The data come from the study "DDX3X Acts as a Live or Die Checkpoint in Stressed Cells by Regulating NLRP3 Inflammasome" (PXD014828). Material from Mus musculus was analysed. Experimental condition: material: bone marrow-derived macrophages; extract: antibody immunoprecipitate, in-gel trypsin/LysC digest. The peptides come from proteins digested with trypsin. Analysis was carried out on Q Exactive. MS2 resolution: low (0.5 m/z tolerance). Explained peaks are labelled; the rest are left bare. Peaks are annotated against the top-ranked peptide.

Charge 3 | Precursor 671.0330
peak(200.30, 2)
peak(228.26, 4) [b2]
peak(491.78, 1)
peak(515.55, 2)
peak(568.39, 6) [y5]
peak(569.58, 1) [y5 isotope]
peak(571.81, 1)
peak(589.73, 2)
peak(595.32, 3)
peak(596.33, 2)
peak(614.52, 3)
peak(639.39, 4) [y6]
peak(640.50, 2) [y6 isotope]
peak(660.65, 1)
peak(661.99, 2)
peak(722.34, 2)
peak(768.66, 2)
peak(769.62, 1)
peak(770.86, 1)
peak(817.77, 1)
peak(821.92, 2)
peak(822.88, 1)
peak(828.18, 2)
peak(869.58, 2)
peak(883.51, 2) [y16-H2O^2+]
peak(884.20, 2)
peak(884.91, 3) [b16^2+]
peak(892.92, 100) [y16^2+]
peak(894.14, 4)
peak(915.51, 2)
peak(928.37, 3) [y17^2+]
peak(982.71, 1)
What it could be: {"(+57.02)-VAPDEHPILLTEAPLNPK": "likely, 80%"}
Observed mass: 2010.077 Da